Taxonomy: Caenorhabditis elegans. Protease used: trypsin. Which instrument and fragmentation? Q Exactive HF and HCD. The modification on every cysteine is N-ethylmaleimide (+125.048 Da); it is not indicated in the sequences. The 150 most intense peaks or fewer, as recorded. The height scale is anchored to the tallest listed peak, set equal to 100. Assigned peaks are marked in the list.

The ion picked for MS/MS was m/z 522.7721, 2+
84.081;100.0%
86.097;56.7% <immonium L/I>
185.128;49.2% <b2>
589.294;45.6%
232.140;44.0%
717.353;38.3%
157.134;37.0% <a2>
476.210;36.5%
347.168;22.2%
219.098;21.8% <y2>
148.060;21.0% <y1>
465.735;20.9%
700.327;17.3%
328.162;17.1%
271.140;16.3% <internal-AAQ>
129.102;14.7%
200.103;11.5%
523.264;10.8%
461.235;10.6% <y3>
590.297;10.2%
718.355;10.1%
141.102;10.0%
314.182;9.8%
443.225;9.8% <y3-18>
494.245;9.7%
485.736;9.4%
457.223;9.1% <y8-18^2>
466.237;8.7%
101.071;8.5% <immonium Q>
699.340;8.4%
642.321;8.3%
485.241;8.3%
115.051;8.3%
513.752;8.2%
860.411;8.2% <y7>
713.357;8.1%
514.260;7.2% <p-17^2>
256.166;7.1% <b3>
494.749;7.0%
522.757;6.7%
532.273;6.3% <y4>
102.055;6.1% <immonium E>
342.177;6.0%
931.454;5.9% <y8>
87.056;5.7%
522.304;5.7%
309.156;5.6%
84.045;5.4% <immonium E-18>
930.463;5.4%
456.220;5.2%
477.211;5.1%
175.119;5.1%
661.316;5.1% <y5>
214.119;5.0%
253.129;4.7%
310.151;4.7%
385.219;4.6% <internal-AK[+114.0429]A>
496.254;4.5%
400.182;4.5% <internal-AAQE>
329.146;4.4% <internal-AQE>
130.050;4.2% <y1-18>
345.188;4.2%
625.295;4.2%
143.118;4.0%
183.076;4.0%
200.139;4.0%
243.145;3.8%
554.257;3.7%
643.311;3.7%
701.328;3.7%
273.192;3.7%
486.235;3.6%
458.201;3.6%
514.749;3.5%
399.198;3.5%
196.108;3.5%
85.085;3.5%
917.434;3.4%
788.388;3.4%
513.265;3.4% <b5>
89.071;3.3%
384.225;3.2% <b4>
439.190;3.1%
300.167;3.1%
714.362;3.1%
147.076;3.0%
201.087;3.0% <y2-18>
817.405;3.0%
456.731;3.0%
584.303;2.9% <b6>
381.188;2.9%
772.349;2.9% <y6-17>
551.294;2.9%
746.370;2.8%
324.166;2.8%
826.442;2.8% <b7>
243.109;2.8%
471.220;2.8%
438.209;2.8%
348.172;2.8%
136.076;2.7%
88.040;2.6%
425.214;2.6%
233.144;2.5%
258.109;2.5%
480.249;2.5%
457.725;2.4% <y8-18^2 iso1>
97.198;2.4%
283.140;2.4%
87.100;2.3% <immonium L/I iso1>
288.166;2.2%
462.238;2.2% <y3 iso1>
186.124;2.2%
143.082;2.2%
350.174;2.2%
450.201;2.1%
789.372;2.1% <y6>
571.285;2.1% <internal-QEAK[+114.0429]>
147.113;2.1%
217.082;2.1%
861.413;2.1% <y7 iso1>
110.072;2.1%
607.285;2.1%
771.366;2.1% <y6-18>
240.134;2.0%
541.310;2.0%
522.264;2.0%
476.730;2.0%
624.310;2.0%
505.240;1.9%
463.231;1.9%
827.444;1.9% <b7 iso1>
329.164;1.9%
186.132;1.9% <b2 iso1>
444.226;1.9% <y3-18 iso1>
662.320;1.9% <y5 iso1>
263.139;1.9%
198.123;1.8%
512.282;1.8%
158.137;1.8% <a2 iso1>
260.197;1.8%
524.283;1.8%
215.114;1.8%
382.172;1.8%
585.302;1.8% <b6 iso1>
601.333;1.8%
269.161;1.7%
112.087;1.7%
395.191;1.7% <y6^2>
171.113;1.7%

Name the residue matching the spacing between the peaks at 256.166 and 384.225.
The step is 128.059; glutamine (Q) has residue mass 128.059 and matches it.

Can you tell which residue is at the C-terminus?
Glutamate (E).

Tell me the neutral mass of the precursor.
With 1.00728 as the proton mass, (m/z − 1.00728) × 2 = 1043.530 Da.

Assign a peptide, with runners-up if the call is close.
LAAQEAK[+114.0429]AE
Reliability: 99%
Next best: none

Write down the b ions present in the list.
b2, b3, b4, b5, b6 and b7.

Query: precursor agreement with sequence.
Calc. m/z 522.7696, error +4.7 ppm.